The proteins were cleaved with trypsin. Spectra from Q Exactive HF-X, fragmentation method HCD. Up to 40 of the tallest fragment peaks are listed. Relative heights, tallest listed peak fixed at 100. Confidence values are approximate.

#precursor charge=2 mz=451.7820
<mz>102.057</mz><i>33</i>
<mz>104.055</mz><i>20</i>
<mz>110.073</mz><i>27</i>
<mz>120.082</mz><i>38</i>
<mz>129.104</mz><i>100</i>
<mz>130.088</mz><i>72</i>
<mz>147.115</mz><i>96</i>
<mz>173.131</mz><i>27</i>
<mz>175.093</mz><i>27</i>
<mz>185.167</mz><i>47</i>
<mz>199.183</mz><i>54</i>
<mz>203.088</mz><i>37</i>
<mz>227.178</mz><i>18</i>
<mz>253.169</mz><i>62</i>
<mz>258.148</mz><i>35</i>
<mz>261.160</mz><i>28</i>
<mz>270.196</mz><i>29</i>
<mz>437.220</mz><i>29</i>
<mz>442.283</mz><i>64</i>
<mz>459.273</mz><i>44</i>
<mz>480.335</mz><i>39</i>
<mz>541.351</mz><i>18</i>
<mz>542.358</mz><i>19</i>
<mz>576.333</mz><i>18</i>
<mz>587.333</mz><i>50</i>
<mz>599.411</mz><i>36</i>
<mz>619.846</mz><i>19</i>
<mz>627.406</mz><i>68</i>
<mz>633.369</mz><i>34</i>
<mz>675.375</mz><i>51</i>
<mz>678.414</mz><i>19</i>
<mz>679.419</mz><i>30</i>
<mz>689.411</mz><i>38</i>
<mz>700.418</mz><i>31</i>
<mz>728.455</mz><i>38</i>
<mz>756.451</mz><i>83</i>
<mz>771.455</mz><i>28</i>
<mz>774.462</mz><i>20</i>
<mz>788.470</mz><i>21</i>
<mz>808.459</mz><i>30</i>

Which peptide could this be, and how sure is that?
LRPLFEK (prob. 98%)

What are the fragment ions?
y(1) = 147.115; y(5) = 633.369; b(2) = 270.196; b(4) = 480.335; b(5) = 627.406; b(6) = 756.451; y(1)-18 = 129.104; y(1)-17 = 130.088; y(2)-18 = 258.148; y(6)-18 = 771.455; b(2)-17 = 253.169; a(5) = 599.411; a(6) = 728.455; imm. E = 102.057; imm. F = 120.082

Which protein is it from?
Prothrombin (F2, P00735, Bos taurus), residues 341 to 347 (not unique: other genes encoding it, 2).

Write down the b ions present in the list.
b2, b4, b5 and b6.

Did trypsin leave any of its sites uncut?
The peptide contains none.